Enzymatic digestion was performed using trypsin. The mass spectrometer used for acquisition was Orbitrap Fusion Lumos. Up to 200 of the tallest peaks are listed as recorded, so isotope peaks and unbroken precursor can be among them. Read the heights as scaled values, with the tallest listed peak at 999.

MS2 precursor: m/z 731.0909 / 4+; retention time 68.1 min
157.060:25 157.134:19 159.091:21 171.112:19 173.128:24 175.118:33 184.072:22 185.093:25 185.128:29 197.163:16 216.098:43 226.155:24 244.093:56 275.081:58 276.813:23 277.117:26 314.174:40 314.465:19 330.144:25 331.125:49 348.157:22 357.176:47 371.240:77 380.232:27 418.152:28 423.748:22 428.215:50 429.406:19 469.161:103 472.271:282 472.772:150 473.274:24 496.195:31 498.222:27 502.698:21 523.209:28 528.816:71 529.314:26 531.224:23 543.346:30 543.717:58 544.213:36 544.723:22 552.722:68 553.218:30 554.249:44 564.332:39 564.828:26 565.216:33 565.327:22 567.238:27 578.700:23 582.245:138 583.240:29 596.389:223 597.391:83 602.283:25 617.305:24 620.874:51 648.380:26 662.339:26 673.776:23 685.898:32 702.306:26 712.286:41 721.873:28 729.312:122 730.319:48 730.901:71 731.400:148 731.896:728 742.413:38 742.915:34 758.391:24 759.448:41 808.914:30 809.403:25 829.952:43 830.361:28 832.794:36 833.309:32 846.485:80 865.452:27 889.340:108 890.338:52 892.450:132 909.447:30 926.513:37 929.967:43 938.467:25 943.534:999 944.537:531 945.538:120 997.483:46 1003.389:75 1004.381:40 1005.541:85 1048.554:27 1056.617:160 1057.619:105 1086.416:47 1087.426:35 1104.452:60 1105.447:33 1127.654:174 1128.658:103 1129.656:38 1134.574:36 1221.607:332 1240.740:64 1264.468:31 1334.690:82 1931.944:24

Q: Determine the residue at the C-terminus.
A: R, arginine.

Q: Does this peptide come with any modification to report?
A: Yes, carbamidomethylation on C2, carbamidomethylation on C7 and carbamidomethylation on C10.

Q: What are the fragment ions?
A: 943.534: y8, 944.537: y8 M+1, 472.271: y8++, 596.389: y5, 1127.654: y10, 1056.617: y9, 472.772: y8++ M+1, 582.245: b5, 729.312: b6, 945.538: y8 M+2, 889.340: b7, 1057.619: y9 M+1, 469.161: b4, 1128.658: y10 M+1, 597.391: y5 M+1, 846.485: y7, 371.240: y3, 1003.389: b8, 528.816: y9++, 552.722: b9++, 1240.740: y11, 1104.452: b9, 275.081: b2, 543.717: b9-H2O++, 244.093: int NE, 890.338: b7 M+1, 620.874: y11++, 428.215: int NELA, 331.125: int SNE, 730.319: b6 M+1, 357.176: int NEL, 1086.416: b9-H2O, 554.249: a5, 216.098: int NT, 759.448: y6, 712.286: b6-NH3, 564.332: y10++, 742.413: y13++, 1129.656: y10 M+2, 926.513: y8-NH3, 832.794: b14-NH3++, 544.213: b9-H2O++ M+1, 1087.426: b9-H2O M+1, 742.915: y13++ M+1, 1105.447: b9 M+1, 175.118: y1, 565.216: b5-NH3, 1264.468: b10, 185.128: int LA, 380.232: y6++, 529.314: y9++ M+1, 185.093: int PS, 330.144: int PSY-H2O, 226.155: int PK, 473.274: y8++ M+2, 348.157: int PSY, 423.748: y7++, 157.134: int LA-CO

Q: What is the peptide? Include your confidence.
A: NC(cam)GHIFC(cam)NTC(cam)SSNELALPSYPKPVR (confidence 99%)
Probably co-isolated: KISEIEDAAFLAR [z=2] - 648.380: y6, 892.450: y8, 1005.541: y9, 1134.574: y10, 1221.607: y11, 1334.690: y12